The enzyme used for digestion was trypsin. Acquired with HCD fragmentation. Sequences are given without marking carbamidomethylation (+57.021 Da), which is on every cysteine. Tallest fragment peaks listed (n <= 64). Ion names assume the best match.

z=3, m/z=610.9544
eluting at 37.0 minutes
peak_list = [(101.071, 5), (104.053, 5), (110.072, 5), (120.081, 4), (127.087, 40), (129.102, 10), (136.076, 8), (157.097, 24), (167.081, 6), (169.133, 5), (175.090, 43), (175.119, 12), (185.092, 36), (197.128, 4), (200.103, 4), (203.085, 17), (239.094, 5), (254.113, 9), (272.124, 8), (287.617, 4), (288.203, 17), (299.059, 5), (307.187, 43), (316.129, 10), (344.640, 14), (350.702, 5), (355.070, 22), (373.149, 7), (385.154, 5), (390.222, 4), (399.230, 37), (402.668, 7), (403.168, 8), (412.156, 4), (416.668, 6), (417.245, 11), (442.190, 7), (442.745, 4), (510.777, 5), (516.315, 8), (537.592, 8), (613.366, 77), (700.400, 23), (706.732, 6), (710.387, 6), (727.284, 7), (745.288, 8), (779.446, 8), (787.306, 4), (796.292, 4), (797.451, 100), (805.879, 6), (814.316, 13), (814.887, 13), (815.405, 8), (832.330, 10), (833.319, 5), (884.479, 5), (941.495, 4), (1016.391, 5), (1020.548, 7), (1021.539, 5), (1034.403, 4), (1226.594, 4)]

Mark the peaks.
* 175.119 = y1
* 288.203 = y2
* 417.245 = y3
* 516.315 = y4
* 613.366 = y5
* 307.187 = y5++
* 700.400 = y6
* 350.702 = y6++
* 797.451 = y7
* 399.230 = y7++
* 884.479 = y8
* 442.745 = y8++
* 814.887 = y18++
* 203.085 = b2
* 1034.403 = b13
* 779.446 = y7-H2O
* 390.222 = y7-H2O++
* 805.879 = y18-H2O++
* 1016.391 = b13-H2O
* 175.090 = a2
* 157.097 = internal-PS-CO
* 167.081 = internal-PS-H2O
* 169.133 = internal-PV-CO
* 185.092 = internal-PS
* 197.128 = internal-PV
* 254.113 = internal-PSS-H2O
* 272.124 = internal-PSS
* 104.053 = Imm-M

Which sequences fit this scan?
AMPSSMGGGGGGSPSPVELR
Est. probability: 0.99
Alternatives: none close

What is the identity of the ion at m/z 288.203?
Ion y2 is the peak at m/z 288.203: the last 2 residues (LR), charge 1+.

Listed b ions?
b2 and b13.